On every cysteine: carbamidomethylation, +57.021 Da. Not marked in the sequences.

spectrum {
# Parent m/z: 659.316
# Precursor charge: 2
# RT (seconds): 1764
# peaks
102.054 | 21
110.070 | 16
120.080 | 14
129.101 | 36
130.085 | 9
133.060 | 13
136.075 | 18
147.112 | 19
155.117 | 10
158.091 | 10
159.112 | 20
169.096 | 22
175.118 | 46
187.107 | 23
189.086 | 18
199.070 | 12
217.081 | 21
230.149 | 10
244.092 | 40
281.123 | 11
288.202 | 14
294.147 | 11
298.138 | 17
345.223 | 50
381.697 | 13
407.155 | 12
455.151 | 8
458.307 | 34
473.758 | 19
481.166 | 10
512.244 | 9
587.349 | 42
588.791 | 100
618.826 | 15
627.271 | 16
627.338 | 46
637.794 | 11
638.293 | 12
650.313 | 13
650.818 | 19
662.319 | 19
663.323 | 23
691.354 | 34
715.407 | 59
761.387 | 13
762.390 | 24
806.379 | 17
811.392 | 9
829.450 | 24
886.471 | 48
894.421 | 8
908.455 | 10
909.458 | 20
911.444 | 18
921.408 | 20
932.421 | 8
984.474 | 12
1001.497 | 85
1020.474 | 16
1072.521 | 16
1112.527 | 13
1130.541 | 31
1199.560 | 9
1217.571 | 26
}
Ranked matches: {"(+26)-DRVDDALCATR": 0.70}
Fragment annotation:
- 175.118: y1
- 691.354: y6
- 806.379: y7
- 921.408: y8
- 1020.474: y9
- 588.791: y10²⁺
- 512.244: b4
- 627.271: b5
- 811.392: b7
- 158.091: y1-NH3
- 281.123: b2-NH3
- 650.313: parent-H2O²⁺
- 650.818: parent-H2O²⁺ 13C

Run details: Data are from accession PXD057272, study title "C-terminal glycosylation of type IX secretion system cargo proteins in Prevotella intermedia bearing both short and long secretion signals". The sample comes from Prevotella intermedia ATCC 25611 = DSM 20706. Sample conditions: strain: ATCC 25611; medium: brain-heart infusion and tryptic soy broth with hemin, vitamin K and cysteine; time: 24 h growth. Digestion of the proteins employed trypsin. Run on Orbitrap Fusion Lumos.